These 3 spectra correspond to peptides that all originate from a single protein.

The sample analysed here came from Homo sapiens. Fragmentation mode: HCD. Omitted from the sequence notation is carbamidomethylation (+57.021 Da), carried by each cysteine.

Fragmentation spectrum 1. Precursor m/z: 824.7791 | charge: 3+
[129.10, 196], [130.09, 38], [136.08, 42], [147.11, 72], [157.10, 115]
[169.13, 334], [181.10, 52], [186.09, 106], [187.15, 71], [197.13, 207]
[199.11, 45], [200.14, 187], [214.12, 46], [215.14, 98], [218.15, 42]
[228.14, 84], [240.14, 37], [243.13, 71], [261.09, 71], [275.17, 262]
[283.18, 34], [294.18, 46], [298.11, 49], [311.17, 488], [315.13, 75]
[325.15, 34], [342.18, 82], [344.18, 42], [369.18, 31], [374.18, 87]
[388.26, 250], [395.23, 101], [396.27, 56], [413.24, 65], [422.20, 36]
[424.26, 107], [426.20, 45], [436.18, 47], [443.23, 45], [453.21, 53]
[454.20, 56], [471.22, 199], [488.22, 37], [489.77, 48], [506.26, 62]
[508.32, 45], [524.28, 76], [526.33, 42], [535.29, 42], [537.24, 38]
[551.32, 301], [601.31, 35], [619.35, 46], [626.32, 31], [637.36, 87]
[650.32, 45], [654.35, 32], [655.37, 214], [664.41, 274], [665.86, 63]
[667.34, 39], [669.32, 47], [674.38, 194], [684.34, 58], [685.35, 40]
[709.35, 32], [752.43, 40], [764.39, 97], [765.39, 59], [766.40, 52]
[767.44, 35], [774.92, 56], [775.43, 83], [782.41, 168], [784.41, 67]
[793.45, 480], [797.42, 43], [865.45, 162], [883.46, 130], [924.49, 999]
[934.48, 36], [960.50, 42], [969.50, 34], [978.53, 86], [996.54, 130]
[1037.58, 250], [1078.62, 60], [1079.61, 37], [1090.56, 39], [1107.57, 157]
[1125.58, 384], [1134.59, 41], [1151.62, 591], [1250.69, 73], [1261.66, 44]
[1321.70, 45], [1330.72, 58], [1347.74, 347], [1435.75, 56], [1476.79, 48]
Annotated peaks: 924.49 [y8+] | 1151.62 [y10+] | 311.17 [internal PVN] | 793.45 [y7+] | 1125.58 [b11+] | 1347.74 [y12+] | 169.13 [internal PV-CO] | 551.32 [y5+] | 664.41 [y6+] | 275.17 [y3+] | 1037.58 [y9+] | 388.26 [y4+] | 655.37 [internal PTLTLE] | 197.13 [internal PV] | 471.22 [b5+] | 129.10 [a2+] | 674.38 [y12++] | 200.14 [y2-H2O+] | 782.41 [b8+] | 865.45 [b9-H2O+] | 1107.57 [b11-H2O+] | 996.54 [b10+] | 883.46 [b9+] | 157.10 [b2+] | 424.26 [internal PVNI] | 186.09 [internal GQ] | 215.14 [internal TL] | 764.39 [b8-H2O+] | 374.18 [internal IME] | 978.53 [b10-H2O+] | 228.14 [internal NI] | 775.43 [y7-H2O+] | 342.18 [b4+] | 315.13 [internal GQE] | 1250.69 [y11+] | 147.11 [y1+] | 243.13 [internal LE] | 187.15 [internal TL-CO] | 261.09 [internal ME] | 413.24 [internal PTLT] | 665.86 [y12-NH3++] | 765.39 [b8-NH3+] | 684.34 [internal PVNIME] | 1330.72 [y12-NH3+] | 1435.75 [b14+] | 454.20 [b5-NH3+] | 453.21 [b5-H2O+] | 181.10 [internal PT-H2O] | 1476.79 [y13+] | 669.32 [b7+] | 214.12 [b3+] | 1321.70 [b13+] | 443.23 [a5+] | 199.11 [internal PT] | 136.08 [Y immonium] | 218.15 [y2+] | 344.18 [internal TLE] | 526.33 [internal PTLTL] | 1134.59 [y10-NH3+] | 130.09 [y1-NH3+] | 488.22 [internal NIME] | 325.15 [b4-NH3+]
Assignment: GVGQEPTLTLEPVNIMELYLGAK
Confidence in the match: 99%
Other possibilities: none

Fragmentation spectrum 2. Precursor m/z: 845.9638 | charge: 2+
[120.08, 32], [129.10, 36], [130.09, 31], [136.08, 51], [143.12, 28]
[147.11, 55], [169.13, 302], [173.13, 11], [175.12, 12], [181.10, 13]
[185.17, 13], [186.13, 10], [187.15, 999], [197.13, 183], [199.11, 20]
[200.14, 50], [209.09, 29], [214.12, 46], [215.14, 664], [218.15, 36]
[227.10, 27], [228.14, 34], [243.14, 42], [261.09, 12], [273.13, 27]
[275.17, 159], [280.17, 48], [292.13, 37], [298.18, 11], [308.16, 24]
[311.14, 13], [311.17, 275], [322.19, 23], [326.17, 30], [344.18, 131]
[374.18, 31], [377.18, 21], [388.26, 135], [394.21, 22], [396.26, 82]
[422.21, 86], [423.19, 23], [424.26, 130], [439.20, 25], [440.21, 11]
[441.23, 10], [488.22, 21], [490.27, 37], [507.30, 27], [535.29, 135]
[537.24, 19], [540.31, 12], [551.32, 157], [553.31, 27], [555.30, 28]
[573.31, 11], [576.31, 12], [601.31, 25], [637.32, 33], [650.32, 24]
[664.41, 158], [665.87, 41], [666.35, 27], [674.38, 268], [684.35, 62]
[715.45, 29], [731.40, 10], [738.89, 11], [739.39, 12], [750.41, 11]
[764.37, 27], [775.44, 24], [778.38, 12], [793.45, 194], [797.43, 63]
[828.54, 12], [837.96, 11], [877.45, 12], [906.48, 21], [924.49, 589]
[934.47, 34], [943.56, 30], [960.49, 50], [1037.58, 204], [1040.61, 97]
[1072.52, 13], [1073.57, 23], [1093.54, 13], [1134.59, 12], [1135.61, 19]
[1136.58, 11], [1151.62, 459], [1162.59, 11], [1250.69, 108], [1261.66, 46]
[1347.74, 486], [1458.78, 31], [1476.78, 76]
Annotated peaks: 187.15 [a2+] | 215.14 [b2+] | 924.49 [y8+] | 1347.74 [y12+] | 1151.62 [y10+] | 311.17 [internal PVN] | 674.38 [y12++] | 1037.58 [y9+] | 793.45 [y7+] | 197.13 [b2-H2O+] | 275.17 [y3+] | 664.41 [y6+] | 551.32 [y5+] | 388.26 [y4+] | 344.18 [b3+] | 424.26 [internal PVNI] | 1250.69 [y11+] | 1476.78 [y13+] | 684.35 [internal PVNIME] | 147.11 [y1+] | 136.08 [Y immonium] | 200.14 [y2-H2O+] | 214.12 [internal VN] | 243.14 [internal LE] | 665.87 [y12-NH3++] | 129.10 [y1-H2O+] | 218.15 [y2+] | 228.14 [internal NI] | 637.32 [b6-NH3+] | 374.18 [internal IME] | 1458.78 [y13-H2O+] | 130.09 [y1-NH3+] | 326.17 [b3-H2O+] | 209.09 [internal EP-H2O] | 555.30 [internal PVNIM] | 227.10 [internal EP] | 775.44 [y7-H2O+] | 906.48 [y8-H2O+] | 488.22 [internal NIME] | 199.11 [internal EP-CO] | 537.24 [internal MELY] | 739.39 [y13++ isotope] | 261.09 [internal ME] | 540.31 [b5+] | 576.31 [y10++] | 1134.59 [y10-NH3+] | 440.21 [internal EPVN] | 738.89 [y13++] | 750.41 [b7-NH3+] | 441.23 [b4+] | 186.13 [internal VN-CO]
Assignment: TLEPVNIMELYLGAK
Confidence in the match: 99%
Other possibilities: none

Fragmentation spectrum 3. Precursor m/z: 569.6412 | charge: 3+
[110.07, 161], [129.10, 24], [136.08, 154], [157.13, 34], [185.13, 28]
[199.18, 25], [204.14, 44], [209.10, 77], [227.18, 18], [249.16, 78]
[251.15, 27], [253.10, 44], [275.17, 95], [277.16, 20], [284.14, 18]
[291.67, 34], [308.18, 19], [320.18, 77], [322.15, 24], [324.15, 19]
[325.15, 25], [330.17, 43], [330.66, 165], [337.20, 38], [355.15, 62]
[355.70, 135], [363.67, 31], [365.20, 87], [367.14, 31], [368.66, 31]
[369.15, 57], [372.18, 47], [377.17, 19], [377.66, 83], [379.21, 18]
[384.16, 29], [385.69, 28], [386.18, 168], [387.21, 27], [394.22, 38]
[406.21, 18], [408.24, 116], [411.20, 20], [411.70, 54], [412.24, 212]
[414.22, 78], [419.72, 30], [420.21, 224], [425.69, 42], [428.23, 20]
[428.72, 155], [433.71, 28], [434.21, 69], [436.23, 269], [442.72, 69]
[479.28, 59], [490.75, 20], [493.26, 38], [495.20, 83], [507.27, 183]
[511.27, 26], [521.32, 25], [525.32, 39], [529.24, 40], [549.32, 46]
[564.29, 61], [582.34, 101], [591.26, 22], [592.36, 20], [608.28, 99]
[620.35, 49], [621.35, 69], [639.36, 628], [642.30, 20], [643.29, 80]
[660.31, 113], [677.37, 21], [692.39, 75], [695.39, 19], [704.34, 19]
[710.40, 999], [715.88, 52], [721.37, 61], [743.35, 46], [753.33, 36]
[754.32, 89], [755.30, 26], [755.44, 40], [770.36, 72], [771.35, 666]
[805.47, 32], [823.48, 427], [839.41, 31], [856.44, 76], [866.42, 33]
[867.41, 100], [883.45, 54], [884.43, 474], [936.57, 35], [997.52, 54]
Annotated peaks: 710.40 [y8+] | 771.35 [b6+] | 639.36 [y7+] | 884.43 [b7+] | 823.48 [y9+] | 412.24 [y4+] | 386.18 [b6++] | 110.07 [H immonium] | 136.08 [Y immonium] | 355.70 [y8++] | 582.34 [y6+] | 867.41 [b7-NH3+] | 275.17 [y3+] | 754.32 [b6-NH3+] | 365.20 [internal GGLH] | 377.66 [b6-NH3++] | 495.20 [internal HN(deam)NQ] | 643.29 [b5+] | 414.22 [b3+] | 249.16 [a2+] | 320.18 [y7++] | 209.10 [internal HA] | 856.44 [a7+] | 442.72 [b7++] | 434.21 [b7-NH3++] | 997.52 [b8+] | 715.88 [y14++] | 743.35 [a6+] | 204.14 [y2+] | 253.10 [internal HN(deam)] | 529.24 [b4+] | 525.32 [y5+] | 394.22 [y4-H2O+] | 753.33 [b6-H2O+] | 936.57 [y10+] | 157.13 [internal LA-CO] | 291.67 [y6++] | 866.42 [b7-H2O+] | 367.14 [internal HN(deam)N] | 433.71 [b7-H2O++] | 185.13 [internal LA] | 251.15 [internal LH] | 199.18 [internal LL-CO] | 322.15 [b5++] | 129.10 [y1-H2O+] | 277.16 [b2+] | 490.75 [b8-NH3++] | 377.17 [b6-H2O++] | 379.21 [internal GLHA] | 227.18 [internal LL]
Assignment: YLHN(deam)NQLLAGGLHAGK
Confidence in the match: 95%
Other possibilities: none

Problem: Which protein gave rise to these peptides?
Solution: Interleukin-36 receptor antagonist protein (IL36RN, Q9UBH0).

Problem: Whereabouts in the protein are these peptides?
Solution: YLHNNQLLAGGLHAGK (20-35), GVGQEPTLTLEPVNIMELYLGAK (71-93), TLEPVNIMELYLGAK (79-93).

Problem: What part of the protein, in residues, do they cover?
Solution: That is 39 of 155 residues, so 25%.